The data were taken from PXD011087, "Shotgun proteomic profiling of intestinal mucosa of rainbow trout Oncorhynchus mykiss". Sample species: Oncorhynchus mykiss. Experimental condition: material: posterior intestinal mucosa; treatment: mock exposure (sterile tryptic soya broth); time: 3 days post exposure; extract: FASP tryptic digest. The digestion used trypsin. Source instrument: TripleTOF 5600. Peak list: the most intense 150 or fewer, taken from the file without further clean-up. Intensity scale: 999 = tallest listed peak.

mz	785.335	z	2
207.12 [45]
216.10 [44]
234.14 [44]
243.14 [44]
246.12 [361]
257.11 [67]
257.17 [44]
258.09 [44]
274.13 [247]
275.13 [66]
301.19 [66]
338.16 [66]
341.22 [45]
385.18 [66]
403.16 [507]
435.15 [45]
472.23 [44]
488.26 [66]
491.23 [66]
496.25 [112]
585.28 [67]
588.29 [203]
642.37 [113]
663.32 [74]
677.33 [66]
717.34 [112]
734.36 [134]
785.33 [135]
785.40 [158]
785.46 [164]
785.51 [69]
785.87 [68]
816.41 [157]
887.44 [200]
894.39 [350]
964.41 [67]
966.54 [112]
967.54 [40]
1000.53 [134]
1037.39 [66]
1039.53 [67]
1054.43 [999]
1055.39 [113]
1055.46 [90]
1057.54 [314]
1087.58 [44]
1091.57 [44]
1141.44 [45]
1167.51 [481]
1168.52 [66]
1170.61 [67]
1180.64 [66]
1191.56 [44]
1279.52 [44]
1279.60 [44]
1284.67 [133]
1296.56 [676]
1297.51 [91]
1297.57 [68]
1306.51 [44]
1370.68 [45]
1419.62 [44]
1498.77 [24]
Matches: {"C[Carbamidomethyl]IELC[Carbamidomethyl]C[Carbamidomethyl]GSVQGMR": "very high, 99%"}
Chemical formula: C60H104N20O21S4; Calculated mass: 1568.6568 Da; Bonds covered: 7 of 12; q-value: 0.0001; Order not fixed by the main ion series: C1-I2, S8-V9, Q10-R13
Labelled peaks: 1054.43 y9, 1296.56 y11, 403.16 b3, 1167.51 y10, 246.12 a2, 894.39 y8, 734.36 y7, 717.34 y7-NH3, 1297.57 y11 iso1, 1168.52 y10 iso1, 491.23 y4, 677.33 y6, 1037.39 y9-NH3, 1279.52 y11-NH3